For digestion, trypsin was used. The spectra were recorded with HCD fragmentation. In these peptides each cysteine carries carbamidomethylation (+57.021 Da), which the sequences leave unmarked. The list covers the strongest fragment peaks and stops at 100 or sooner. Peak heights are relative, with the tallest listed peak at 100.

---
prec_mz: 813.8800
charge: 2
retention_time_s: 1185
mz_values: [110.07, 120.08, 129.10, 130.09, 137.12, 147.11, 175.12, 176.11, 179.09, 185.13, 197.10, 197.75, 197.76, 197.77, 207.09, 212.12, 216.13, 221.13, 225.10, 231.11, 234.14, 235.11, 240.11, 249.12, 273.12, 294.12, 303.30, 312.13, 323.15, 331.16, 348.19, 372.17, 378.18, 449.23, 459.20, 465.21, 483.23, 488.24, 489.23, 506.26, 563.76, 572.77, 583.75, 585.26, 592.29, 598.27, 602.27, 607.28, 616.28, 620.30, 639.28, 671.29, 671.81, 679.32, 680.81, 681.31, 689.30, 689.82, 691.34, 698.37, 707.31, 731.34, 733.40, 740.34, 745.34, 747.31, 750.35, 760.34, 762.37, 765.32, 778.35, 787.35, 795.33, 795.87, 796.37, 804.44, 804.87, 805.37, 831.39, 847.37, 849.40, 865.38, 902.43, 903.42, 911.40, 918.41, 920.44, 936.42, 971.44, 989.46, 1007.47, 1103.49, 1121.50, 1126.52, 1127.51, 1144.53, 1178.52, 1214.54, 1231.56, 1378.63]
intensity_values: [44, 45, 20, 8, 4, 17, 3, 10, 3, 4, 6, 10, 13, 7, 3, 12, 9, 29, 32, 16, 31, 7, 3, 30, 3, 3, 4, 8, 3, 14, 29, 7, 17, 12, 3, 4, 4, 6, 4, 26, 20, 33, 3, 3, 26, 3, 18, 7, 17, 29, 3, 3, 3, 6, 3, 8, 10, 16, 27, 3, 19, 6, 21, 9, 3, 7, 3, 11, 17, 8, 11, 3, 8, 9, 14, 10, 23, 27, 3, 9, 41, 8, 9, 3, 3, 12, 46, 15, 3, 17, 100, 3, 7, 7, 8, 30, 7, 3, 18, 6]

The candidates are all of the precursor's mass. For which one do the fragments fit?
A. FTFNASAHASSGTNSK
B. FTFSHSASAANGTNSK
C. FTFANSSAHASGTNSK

Chosen: B (FTFSHSASAANGTNSK).

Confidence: high
Peaks accounted for: y1 147.11 | y2 234.14 | y3 348.19 | y4 449.23 | y5 506.26 | y6 620.30 | y7 691.34 | y8 762.37 | y9 849.40 | y10 920.44 | y12 1144.53 | y12²⁺ 572.77 | y13 1231.56 | y13²⁺ 616.28 | y14 1378.63 | y14²⁺ 689.82 | y15²⁺ 740.34 | b2 249.12 | b4 483.23 | b6 707.31 | b7 778.35 | b8 865.38 | b9 936.42 | b11 1121.50 | b12 1178.52 | y1-H2O 129.10 | y1-NH3 130.09 | y2-H2O 216.13 | y3-NH3 331.16 | y5-H2O 488.24 | y5-NH3 489.23 | y8-NH3 745.34 | y9-H2O 831.39 | y10-H2O 902.43 | y10-NH3 903.42 | y12-H2O 1126.52 | y12-NH3 1127.51 | y12-H2O²⁺ 563.76 | y13-NH3 1214.54 | y13-H2O²⁺ 607.28 | y14-H2O²⁺ 680.81 | y15-H2O²⁺ 731.34 | b2-H2O 231.11 | b3-H2O 378.18 | b4-H2O 465.21 | b5-H2O 602.27 | b6-H2O 689.30 | b7-H2O 760.34 | b8-H2O 847.37 | b9-H2O 918.41 | b11-H2O 1103.49 | a2 221.13 | a6 679.32 | a7 750.35 | precursor-H2O²⁺ 804.87 | precursor-NH3²⁺ 805.37 | int. SH-CO 197.10 | int. SH-H2O 207.09 | int. SH 225.10 | int. FS 235.11 | int. NGT 273.12 | int. SHS-H2O 294.12 | int. SHS 312.13 | int. FSH 372.17 | int. FSHS 459.20 | immonium H 110.07 | immonium F 120.08